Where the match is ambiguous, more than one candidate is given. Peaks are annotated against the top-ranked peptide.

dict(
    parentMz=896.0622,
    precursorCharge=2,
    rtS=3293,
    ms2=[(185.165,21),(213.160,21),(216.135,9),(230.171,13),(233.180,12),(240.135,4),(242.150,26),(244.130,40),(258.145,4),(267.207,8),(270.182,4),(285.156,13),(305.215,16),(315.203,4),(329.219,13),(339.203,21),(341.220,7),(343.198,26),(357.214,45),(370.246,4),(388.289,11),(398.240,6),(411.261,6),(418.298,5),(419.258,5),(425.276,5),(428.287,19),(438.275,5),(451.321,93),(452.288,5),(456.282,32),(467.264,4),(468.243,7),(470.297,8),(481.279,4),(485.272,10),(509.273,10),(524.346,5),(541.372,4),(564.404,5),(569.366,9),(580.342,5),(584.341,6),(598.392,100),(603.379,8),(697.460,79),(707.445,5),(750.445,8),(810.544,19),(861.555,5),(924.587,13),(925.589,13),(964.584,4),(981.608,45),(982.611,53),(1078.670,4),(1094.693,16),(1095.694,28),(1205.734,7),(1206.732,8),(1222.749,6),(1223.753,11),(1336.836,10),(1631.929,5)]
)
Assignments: 451.32 (y1 +K(+304.21)), 598.39 (y2 +F), 697.46 (y3 +V), 810.54 (y4 +I), 924.59 (y5 +N), 981.61 (y6 +G), 1094.69 (y7 +L), 1222.75 (y8 +Q), 213.16 (b2 +VI), 357.21 (b4 +SG), 456.28 (b5 +V), 569.37 (b6 +L), 964.58 (y6-17), 1205.73 (y8-17), 339.20 (b4-18), 438.28 (b5-18), 185.17 (a2), 329.22 (a4), 428.29 (a5), 541.37 (a6), 240.14 (int ISG-18), 242.15 (int LQ), 244.13 (int SGV), 258.15 (int ISG), 270.18 (int GVL), 285.16 (int LGN), 341.22 (int VLQ), 398.24 (int GVLQ), 305.22 (tag ion), 925.59 (y5 13C), 982.61 (y6 13C), 1206.73 (y8-17 13C)
Likeliest peptide: VISGVLQLGNIVFK(+304.21)
ID confidence: confident
Mods: a TMTpro tag on K14
Formula: C78[13C]7H144N18[15N]2O21
Monoisotopic mass: 1790.0990 Da
Precursor error: +6.0 ppm
Explained intensity: 75%
Bonds covered: 11 of 13
Protein: Myosin-9 (MYH9, P35579)
Location: 342-355
Organism: Homo sapiens
Stretches of unproven order: V1-I2, S3-G4

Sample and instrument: In terms of species, the sample is from Homo sapiens. Sample conditions: material: cells; health: childhood B cell precursor acute lymphoblastic leukemia; extract: soluble protein after heat treatment; fraction: 56. Proteins were cut into peptides with trypsin. Instrument: Q Exactive HF; fragmentation: HCD.